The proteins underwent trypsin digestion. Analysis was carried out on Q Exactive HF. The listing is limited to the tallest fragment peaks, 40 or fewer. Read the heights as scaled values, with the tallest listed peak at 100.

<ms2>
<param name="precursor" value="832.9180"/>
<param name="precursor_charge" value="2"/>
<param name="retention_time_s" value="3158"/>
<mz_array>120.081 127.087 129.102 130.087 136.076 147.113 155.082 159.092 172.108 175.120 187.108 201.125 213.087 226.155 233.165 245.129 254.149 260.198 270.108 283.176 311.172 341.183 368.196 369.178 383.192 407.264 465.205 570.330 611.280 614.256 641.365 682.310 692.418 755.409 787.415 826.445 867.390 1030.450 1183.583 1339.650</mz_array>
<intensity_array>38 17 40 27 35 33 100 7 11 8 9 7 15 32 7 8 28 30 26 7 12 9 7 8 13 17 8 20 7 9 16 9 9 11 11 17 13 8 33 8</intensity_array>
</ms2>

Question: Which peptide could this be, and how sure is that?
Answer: IDPGVGGNEANAYFLK (99%)

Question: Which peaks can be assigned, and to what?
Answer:
* 155.08 = int(PG)
* 129.10 = y1-H2O
* 120.08 = imm. F
* 136.08 = imm. Y
* 147.11 = y1
* 1183.58 = y11
* 260.20 = y2
* 254.15 = int(PGV)
* 130.09 = y1-NH3
* 270.11 = int(DPG)
* 570.33 = y4
* 407.26 = y3
* 826.45 = y7
* 127.09 = int(PG-CO)
* 641.37 = y5
* 213.09 = int(DP)
* 383.19 = b4
* 311.17 = int(PGVG)
* 755.41 = y6
* 1339.65 = y13
* 369.18 = int(DPGV)
* 368.20 = int(PGVGG)
* 201.13 = a2

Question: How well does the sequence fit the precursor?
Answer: Calculated m/z 832.9176 implies an error of +0.5 ppm.